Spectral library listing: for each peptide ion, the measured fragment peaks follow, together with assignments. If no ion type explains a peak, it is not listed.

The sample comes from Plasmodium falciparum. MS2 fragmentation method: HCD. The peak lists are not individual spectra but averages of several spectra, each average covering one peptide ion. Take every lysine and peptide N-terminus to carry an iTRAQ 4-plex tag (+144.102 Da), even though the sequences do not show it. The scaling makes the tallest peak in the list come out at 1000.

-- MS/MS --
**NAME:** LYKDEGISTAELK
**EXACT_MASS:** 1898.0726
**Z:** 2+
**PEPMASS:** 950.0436
# peak_mz;height;Ion
145.109;509;whole tag
258.191;159;b1
291.213;951;y1
404.297;1000;y2
515.325;76;y3-H2O
533.341;213;y3
554.318;85;b7(2+)
597.838;89;b8(2+)
604.379;145;y4
648.347;78;b9(2+)
675.369;135;b10-NH3(2+)
683.880;75;b10(2+)
693.449;275;b3
705.423;244;y5
739.917;138;y11(2+)
740.421;147;y11(2+)+i
748.393;166;b11(2+)
748.893;206;b11(2+)+i
774.447;61;y6-H2O
792.454;440;y6
808.478;790;b4
821.447;382;y12(2+)
905.543;98;y7
937.521;257;b5
941.035;387;precursor-H2O(2+)
941.536;660;precursor-NH3(2+)
962.559;385;y8
994.541;280;b6
1073.594;99;y9-H2O
1079.628;162;a7
1091.605;383;y9
1107.624;497;b7
1194.656;89;b8
1206.628;335;y10
1348.715;73;b10-H2O
1478.828;126;y11
1495.781;324;b11
1608.868;136;b12
Posterior probability: 99%

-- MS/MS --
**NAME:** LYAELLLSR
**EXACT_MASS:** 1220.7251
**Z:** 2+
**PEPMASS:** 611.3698
# peak_mz;height;Ion
145.109;146;whole tag
158.092;103;y1-NH3
175.119;61;y1
199.180;32;int. LL-CO
201.123;19;int. LS
207.113;56;int. YA-CO
215.139;63;int. EL-CO
225.123;15;int. EL-H2O
227.175;22;int. LL
235.107;44;int. YA
243.134;102;int. EL
245.125;55;y2-NH3
262.151;59;y2
338.207;13;int. ELL-H2O
356.217;41;int. ELL
357.225;21;y3-H2O
358.208;60;y3-NH3
375.235;144;y3
464.299;288;a3
470.309;15;y4-H2O
471.292;60;y4-NH3
477.235;28;int. YAEL
488.319;389;y4
492.294;292;b3
583.393;31;y5-H2O
584.381;20;y5-NH3
593.342;78;a4
601.404;900;y5
602.363;217;precursor-H2O(2+)
602.866;219;precursor-H2O(2+)+i
603.325;16;b4-H2O
621.336;1000;b4
706.426;28;a5
712.435;114;y6-H2O
716.412;17;b5-H2O
730.446;924;y6
734.421;384;b5
819.507;12;a6
847.505;175;b6
960.585;22;b7
1047.612;11;b8
Posterior probability: 99%